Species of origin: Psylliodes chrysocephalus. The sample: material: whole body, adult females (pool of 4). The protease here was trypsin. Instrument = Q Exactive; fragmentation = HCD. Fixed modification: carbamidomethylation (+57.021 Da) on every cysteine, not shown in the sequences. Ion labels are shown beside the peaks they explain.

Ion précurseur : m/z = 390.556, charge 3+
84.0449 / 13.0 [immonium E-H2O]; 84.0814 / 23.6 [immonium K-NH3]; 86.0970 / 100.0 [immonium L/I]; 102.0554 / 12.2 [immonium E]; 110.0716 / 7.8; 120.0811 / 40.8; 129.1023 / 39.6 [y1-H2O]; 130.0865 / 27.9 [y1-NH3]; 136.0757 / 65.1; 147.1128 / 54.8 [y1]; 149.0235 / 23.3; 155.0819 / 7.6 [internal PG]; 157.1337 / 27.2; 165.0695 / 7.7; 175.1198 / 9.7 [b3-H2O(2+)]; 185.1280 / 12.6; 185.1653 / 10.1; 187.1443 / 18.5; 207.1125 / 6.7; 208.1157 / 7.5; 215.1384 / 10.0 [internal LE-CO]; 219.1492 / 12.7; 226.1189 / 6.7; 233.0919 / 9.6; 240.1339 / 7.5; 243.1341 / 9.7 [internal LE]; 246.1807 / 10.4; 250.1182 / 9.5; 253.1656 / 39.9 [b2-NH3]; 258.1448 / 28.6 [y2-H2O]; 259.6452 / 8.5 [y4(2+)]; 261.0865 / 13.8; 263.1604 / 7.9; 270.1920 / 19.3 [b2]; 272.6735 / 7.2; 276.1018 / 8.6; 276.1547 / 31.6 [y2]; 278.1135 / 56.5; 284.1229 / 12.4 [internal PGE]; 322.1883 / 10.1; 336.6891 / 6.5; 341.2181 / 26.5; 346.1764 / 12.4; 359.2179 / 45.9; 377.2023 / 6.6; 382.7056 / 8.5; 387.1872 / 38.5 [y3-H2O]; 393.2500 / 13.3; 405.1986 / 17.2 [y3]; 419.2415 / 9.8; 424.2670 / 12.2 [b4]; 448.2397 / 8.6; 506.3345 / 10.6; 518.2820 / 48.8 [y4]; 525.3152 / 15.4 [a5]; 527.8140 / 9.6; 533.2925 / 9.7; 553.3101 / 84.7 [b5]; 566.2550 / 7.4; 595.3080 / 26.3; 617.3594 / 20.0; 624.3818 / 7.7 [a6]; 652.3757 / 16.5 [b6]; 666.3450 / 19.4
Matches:
* LRPGEVLEEK	0.99
Mods: none | Chemical formula: C51H88N14O17 | Explained intensity: 52% | From protein: non-specific serine/threonine protein kinase (PSYICH_LOCUS4557, A0A9P0CR31) | Taxon: Psylliodes chrysocephalus | Order taken from the database: L1-R2, P3-G4